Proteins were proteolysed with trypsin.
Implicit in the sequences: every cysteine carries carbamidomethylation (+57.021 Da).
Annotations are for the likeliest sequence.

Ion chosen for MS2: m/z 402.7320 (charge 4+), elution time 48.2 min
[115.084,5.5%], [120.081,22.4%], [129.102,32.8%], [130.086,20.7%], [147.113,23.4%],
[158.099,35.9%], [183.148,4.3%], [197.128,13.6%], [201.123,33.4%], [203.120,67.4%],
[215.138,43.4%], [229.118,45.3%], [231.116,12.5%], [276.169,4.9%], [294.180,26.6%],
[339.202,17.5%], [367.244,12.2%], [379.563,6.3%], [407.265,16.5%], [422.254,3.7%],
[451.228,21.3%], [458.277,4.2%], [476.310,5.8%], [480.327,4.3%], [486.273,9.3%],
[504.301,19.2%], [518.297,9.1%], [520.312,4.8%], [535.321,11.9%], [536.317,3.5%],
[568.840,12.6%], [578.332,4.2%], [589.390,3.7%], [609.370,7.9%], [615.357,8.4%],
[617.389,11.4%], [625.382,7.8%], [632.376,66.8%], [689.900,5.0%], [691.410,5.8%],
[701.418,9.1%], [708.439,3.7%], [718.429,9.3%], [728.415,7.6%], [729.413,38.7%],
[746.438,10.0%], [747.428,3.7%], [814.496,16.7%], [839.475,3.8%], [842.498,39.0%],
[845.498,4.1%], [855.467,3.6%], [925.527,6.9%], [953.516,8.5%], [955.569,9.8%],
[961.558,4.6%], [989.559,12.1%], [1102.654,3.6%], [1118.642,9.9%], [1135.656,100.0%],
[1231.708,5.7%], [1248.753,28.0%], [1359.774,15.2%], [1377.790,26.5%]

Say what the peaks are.
147.113 y1
294.180 y2
407.265 y3
535.321 y4
632.376 y5
925.527 y7
1135.656 y9
1248.753 y10
1377.790 y11
231.116 b2
839.475 b7
129.102 y1-H2O
130.086 y1-NH3
276.169 y2-H2O
518.297 y4-NH3
615.357 y5-NH3
1118.642 y9-NH3
1231.708 y10-NH3
1359.774 y11-H2O
203.120 a2
201.123 VE-CO internal
229.118 VE internal
339.202 PQL internal
367.244 PLR internal
480.327 LPLR internal
504.301 PLRH internal
729.413 PLRHPQ internal
120.081 immonium F

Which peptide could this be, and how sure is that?
MVELPLRHPQLFK (confidence 99%)

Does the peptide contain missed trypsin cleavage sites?
1; cleavage was missed after R7.

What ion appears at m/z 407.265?
m/z 407.265 corresponds to y3, i.e. the last 3 residues (LFK), charge 1+.

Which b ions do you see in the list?
b2 and b7.

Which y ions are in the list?
y1, y2, y3, y4, y5, y7, y9, y10 and y11.